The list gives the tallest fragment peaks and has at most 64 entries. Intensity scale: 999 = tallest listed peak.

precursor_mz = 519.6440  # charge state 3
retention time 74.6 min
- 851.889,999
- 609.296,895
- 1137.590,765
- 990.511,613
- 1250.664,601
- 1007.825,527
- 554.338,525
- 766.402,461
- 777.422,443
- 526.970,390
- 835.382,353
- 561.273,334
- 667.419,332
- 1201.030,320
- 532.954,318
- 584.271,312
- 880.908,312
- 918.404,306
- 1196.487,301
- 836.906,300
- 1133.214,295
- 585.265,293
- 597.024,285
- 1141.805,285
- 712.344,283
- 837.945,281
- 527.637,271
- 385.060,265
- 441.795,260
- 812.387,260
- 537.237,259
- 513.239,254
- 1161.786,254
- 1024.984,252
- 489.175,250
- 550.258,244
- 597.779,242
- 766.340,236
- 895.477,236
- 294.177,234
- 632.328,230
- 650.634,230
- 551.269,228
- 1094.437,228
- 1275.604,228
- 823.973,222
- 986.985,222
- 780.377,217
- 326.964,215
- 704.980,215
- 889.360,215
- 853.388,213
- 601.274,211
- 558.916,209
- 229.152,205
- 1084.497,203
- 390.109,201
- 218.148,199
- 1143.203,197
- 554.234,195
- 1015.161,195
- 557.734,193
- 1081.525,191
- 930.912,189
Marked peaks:
m/z 554.338: b5
m/z 667.419: b6
m/z 777.422: y7
Proposed peptides:
* RVVAQLLTLMDGLK (60%)

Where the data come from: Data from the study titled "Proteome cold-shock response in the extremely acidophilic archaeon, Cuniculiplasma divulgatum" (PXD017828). Organism(s): Cuniculiplasma divulgatum. The sample: strain: S5 (JCM 30642T); material: cells; medium: modified DSMZ medium 88. Protease used: trypsin.